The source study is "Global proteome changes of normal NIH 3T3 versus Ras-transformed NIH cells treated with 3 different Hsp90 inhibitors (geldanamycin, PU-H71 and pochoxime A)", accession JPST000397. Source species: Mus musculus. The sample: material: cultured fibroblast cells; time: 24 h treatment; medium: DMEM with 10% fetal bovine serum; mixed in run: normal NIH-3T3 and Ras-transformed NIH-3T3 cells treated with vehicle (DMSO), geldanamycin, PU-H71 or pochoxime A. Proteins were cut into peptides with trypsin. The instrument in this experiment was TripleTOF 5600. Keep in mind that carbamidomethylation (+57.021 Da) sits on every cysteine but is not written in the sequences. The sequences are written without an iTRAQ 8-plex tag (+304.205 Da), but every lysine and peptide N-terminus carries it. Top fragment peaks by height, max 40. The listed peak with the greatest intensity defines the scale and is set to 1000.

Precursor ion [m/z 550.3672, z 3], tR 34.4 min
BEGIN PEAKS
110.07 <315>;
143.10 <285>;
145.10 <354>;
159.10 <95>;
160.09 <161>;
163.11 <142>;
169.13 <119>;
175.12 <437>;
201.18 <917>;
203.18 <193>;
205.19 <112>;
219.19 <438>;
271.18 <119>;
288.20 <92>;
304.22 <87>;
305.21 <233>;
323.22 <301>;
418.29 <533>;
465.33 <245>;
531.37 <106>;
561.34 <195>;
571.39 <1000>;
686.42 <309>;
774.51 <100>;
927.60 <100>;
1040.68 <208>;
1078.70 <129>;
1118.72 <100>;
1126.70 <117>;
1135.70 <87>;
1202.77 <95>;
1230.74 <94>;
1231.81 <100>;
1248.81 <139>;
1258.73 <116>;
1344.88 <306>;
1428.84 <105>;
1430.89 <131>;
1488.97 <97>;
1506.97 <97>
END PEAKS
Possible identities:
- LIKDGLIIR	firm
Elemental formula: C62[13C]14H137N19[15N]2O18 | Precursor mass error: -3.8 ppm | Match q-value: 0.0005 | Taxon: Mus musculus | Neutral mass: 1648.080 Da | Order taken from the database: G5-L6
Assigned peaks:
175.12: y1
288.20: y2
571.39: y5
686.42: y6
1118.72: y7
1231.81: y8
418.29: b1
531.37: b2
1078.70: b4
1248.81: b6
271.18: y2-NH3
1344.88: b7-NH3
305.21: intact tag